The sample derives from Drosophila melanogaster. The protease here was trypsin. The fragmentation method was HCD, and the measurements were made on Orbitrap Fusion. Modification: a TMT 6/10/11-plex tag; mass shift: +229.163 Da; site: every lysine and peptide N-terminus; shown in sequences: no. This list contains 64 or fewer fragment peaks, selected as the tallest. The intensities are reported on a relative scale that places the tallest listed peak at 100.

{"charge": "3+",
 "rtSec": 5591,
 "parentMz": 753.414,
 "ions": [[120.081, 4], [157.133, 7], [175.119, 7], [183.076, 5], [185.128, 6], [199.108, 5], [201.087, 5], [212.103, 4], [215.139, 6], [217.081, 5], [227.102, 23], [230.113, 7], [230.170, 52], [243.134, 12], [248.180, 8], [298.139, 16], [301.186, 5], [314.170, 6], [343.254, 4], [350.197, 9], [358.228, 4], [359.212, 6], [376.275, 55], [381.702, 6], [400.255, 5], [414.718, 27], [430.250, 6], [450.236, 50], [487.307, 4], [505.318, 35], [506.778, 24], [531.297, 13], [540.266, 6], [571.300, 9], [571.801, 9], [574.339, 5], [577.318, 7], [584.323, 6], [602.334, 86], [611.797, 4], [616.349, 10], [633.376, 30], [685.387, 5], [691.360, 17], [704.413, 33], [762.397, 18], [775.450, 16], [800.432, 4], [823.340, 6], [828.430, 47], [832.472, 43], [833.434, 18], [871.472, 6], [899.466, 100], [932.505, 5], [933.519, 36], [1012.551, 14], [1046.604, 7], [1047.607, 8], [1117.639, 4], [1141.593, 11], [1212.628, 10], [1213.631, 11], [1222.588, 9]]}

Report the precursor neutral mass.
A neutral mass of 2257.220 Da follows from (m/z − 1.00728) × 3.

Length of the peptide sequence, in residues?
18 amino acid residues.

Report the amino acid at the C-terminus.
It is lysine (K).

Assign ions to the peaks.
376.275 = y1 +K, 505.318 = y2 +E, 633.376 = y3 +Q, 704.413 = y4 +A, 775.450 = y5 +A, 832.472 = y6 +G, 933.519 = y7 +T, 1046.604 = y8 +I, 1117.639 = y9 +A, 359.212 = b1 +E, 430.250 = b2 +A, 531.297 = b3 +T, 602.334 = b4 +A, 828.430 = b6 +PE, 899.466 = b7 +A, 1012.551 = b8 +I, 1141.593 = b9 +E, 1212.628 = b10 +A, 487.307 = y2-18, 616.349 = y3-17, 584.323 = b4-18, 574.339 = a4, 800.432 = a6, 871.472 = a7, 157.133 = internal AI-28, 183.076 = internal EA-18, 185.128 = internal AI, 199.108 = internal PE-28, 201.087 = internal EA, 212.103 = internal TGA-18, 215.139 = internal IT, 227.102 = internal PE, 230.113 = internal TGA, 243.134 = internal IE, 298.139 = internal APE, 314.170 = internal EAI, 540.266 = internal PEAIE, 230.170 = intact tag, 1047.607 = y8+i, 1213.631 = b10+i

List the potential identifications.
* EATAPEAIEAITGAAQEK, 99%

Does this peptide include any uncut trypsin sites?
None present.

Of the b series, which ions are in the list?
b1, b2, b3, b4, b6, b7, b8, b9 and b10.

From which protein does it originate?
Mitochondrial inner membrane protease ATP23 (Dmel\CG5131, Q9VJD0), residues 11 to 28.